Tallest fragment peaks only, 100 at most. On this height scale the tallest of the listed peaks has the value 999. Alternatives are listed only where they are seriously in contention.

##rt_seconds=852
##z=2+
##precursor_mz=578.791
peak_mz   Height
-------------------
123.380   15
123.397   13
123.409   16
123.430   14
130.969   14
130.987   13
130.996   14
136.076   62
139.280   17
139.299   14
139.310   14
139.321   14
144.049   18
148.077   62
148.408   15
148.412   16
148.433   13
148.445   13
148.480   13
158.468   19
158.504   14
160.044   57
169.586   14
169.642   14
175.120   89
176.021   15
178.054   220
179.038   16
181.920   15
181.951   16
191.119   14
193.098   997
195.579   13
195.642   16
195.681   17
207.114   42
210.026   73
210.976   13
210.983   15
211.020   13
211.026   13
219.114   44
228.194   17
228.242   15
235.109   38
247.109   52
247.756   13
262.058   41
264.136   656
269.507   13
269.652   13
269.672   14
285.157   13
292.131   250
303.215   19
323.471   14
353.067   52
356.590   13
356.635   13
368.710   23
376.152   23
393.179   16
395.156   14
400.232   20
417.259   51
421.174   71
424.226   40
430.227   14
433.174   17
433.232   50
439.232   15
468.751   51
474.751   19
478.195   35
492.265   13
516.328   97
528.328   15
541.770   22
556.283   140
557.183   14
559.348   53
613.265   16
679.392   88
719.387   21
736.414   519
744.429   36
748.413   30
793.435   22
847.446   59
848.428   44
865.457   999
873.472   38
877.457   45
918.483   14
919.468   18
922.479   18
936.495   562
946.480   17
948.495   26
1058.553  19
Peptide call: (cam)-YAEGYVNKR
Reliability: 80%
Lower-ranked matches: none found
Fragment matches: 865.457 is y7, 193.098 is a1, 264.136 is a2, 936.495 is y8, 736.414 is y6, 292.131 is b2, 516.328 is y4, 175.120 is y1, 679.392 is y5, 421.174 is b3, 136.076 is immonium Y, 847.446 is y7-H2O, 468.751 is y8++, 417.259 is y3, 433.232 is y7++, 848.428 is y7-NH3, 424.226 is y7-H2O++, 478.195 is b4, 368.710 is y6++, 719.387 is y6-NH3, 400.232 is y3-NH3, 303.215 is y2, 919.468 is y8-NH3, 393.179 is a3, 918.483 is y8-H2O

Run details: Derived from Candidatus Kuenenia stuttgartensis. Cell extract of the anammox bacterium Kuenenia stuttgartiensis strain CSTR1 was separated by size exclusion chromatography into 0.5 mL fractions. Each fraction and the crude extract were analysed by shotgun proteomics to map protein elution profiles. The sample was digested using trypsin. Instrument used: Orbitrap Fusion. Fragmentation used: HCD.